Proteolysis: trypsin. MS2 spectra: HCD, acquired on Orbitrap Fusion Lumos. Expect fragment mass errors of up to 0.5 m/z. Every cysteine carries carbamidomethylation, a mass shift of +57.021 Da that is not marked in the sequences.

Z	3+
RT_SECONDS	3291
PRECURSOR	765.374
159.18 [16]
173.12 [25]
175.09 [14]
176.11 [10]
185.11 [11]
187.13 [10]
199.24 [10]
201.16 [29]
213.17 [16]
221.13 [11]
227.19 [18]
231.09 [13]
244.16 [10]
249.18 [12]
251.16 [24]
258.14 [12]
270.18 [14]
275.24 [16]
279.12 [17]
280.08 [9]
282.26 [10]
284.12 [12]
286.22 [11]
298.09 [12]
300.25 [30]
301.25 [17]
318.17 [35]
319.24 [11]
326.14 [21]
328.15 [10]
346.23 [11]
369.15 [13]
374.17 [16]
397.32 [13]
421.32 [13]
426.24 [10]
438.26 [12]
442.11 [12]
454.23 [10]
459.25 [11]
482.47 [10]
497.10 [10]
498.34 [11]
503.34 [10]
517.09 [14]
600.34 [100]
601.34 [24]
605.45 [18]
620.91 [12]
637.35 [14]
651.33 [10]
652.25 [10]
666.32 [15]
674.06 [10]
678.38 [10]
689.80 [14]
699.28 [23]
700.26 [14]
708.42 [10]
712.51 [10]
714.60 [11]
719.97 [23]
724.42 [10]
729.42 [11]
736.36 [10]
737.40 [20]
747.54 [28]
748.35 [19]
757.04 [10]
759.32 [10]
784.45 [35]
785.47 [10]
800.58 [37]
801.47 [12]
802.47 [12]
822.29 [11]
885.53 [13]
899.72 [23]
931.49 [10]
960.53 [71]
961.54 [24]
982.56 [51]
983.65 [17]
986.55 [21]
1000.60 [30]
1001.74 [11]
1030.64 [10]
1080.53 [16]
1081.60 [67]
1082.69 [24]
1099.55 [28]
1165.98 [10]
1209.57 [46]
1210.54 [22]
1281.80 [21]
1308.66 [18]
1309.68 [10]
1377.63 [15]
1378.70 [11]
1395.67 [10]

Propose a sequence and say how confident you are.
MFFASHTEEEVSVTVPEVQK
Probability correct: 99%

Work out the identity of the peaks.
600.34,y5
1209.57,b10
800.58,y7
251.16,a2
601.34,y5 M+1
899.72,y16^2 or y8
699.28,y6
1210.54,b10 M+1
986.55,y9
1308.66,b11
605.45,b10^2
279.12,b2
374.17,y3
1080.53,b9
275.24,y2
700.26,y6 M+1
258.14,y2-NH3
801.47,y7 M+1
822.29,b7
426.24,b3
503.34,y4
1309.68,b11 M+1
1395.67,b12

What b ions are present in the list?
b2, b3, b7, b9, b10, b11 and b12.

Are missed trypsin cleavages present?
None were missed.